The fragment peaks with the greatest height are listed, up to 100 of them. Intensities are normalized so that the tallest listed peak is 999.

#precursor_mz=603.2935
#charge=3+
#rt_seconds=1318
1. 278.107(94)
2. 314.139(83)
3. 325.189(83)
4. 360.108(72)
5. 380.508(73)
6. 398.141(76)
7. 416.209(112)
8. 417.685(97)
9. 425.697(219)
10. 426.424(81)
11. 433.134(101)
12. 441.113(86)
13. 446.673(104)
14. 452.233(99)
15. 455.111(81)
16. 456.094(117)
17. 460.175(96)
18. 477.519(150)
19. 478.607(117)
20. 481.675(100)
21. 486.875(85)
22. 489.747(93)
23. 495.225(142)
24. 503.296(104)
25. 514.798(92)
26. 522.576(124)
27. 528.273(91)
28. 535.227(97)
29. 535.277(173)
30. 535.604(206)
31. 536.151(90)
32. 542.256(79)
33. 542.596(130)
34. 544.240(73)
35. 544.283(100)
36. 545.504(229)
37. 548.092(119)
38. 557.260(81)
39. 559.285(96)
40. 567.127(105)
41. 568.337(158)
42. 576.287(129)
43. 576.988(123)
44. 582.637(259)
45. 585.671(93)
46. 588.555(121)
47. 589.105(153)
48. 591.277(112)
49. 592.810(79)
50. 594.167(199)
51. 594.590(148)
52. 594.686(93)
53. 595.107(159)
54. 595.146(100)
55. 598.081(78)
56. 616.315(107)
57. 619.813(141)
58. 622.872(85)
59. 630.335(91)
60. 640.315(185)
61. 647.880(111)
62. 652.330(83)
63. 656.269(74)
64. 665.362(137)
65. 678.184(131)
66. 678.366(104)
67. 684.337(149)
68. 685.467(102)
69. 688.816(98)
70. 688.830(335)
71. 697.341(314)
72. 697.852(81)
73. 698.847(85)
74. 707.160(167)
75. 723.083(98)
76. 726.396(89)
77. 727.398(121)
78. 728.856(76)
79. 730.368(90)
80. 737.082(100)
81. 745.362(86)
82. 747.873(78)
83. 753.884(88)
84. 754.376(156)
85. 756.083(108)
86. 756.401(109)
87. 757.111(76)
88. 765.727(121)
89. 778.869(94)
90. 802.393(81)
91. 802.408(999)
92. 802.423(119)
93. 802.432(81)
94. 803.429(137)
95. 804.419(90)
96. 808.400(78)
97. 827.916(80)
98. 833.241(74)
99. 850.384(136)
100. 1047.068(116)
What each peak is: y6 850.384; y6++ 425.697; y7++ +K 489.747; y10++ +GPF 640.315; y11++ +N 697.341; y12++ +I 753.884; y13++ +P 802.408; y13+++ 535.277; b10++ 528.273; y11-NH3++ 688.816; y12-NH3++ 745.362
Proposed peptide: GM(+15.99)PINGPFKPDHYRY 99%
PTMs: oxidation on M2; Elemental formula: C83H118N22O22S; Theoretical neutral mass: 1806.8512 Da; Precursor mass error: +4.1 ppm; Intensity explained: 20%; Bonds covered: 7 of 14; Precursor neutral mass: 1806.859 Da; Order not shown by the fragments: G1-M2, G6-F8, D11-Y15

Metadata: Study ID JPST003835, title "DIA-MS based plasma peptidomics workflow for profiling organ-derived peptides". Sample from Mus musculus. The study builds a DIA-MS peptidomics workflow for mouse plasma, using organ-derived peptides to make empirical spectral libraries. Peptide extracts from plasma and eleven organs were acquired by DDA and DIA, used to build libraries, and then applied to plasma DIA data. Experimental condition: material: liver; extract: endogenous peptide extract. Digestion: none; peptides measured without protease treatment. The measurements were made on timsTOF HT.